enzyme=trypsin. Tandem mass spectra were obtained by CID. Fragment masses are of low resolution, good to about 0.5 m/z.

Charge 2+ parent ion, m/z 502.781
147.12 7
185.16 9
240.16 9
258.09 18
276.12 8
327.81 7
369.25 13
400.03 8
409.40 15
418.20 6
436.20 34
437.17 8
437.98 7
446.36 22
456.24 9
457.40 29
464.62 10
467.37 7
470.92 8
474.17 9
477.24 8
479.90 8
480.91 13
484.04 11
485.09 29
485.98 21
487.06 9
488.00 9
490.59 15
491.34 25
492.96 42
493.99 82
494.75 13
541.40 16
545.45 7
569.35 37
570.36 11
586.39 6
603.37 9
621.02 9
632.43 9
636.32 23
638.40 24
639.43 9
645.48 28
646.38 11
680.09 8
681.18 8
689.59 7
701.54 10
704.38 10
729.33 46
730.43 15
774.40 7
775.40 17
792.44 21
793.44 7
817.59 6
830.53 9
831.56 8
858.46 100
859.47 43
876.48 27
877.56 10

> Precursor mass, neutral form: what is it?
Evaluating 2 × (m/z − 1.00728) gives 1003.547 Da.

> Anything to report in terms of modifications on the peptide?
Yes, the peptide bears carbamidomethylation on C6.

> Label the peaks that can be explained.
147.12: y1 +K
276.12: y2 +E
436.20: y3 +C[Carbamidomethyl]
636.32: y5 +SI
792.44: y6 +R
446.36: y7^2 +V
369.25: b3 +IVR
456.24: b4 +S
569.35: b5 +I
729.33: b6 +C[Carbamidomethyl]
858.46: b7 +E
418.20: y3-H2O
774.40: y6-H2O
775.40: y6-NH3
185.16: a2
541.40: a5
493.99: precursor-H2O^2
437.17: y3+i
570.36: b5+i
730.43: b6+i
793.44: y6+i
859.47: b7+i

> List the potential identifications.
IVRSIC[Carbamidomethyl]EK
Confidence: high

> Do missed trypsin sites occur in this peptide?
The enzyme failed to cut after R3, giving a count of 1.

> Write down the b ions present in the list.
b3, b4, b5, b6 and b7.

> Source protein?
Threonine synthase (thrC, P04990), residues 138 to 145.

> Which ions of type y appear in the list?
y1, y2, y3, y5, y6 and y7.